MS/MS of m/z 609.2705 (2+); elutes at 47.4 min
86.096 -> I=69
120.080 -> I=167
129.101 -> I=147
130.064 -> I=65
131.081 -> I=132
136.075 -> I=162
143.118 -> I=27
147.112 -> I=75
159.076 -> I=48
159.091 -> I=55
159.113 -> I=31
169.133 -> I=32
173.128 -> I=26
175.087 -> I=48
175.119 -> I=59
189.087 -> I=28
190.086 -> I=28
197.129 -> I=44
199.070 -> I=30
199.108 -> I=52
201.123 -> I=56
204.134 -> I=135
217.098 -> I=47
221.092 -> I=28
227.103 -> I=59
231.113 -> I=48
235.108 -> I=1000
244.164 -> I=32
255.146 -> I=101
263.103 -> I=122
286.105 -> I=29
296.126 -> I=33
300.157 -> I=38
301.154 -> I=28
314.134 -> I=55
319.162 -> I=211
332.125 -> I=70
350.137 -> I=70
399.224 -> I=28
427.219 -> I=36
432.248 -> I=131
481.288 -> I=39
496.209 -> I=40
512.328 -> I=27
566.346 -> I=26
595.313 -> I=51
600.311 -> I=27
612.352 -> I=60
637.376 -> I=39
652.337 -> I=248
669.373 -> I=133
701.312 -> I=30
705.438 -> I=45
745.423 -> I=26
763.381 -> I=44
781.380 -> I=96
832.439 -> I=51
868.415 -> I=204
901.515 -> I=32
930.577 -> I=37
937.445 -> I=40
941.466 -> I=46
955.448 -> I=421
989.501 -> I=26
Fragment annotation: y1 +K (147.112); y2 +G (204.134); y3 +D (319.162); y4 +I (432.248); y5 +Y (595.313); y6 +G (652.337); y7 +E (781.380); y8 +S (868.415); y9 +S (955.448); b2 +DF (263.103); b3 +S (350.137); y1-H2O (129.101); y3-H2O (301.154); y7-H2O (763.381); y9-H2O (937.445); b3-H2O (332.125); a2 (235.108); internal-GY (221.092); imm L/I (86.096); imm F (120.080); imm Y (136.075)
Putative peptide: DFSSEGYIDGK (99%)
PTMs: none
Chemical formula: C53H76N12O21
Matched intensity: 64%
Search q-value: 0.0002
Observed mass: 1216.526 Da
Order taken from the database: D1-F2

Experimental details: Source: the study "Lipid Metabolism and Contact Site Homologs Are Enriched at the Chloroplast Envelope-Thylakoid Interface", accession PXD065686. The sample was sourced from Lathyrus oleraceus. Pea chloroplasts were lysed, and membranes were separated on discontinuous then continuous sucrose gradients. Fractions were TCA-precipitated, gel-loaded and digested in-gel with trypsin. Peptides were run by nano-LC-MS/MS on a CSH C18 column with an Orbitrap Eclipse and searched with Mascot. Conditions of this sample: material: chloroplast membrane fraction; extract: sucrose gradient membrane fraction, in-gel tryptic digest. The protease here was trypsin. Tandem mass spectra were obtained on Orbitrap Eclipse.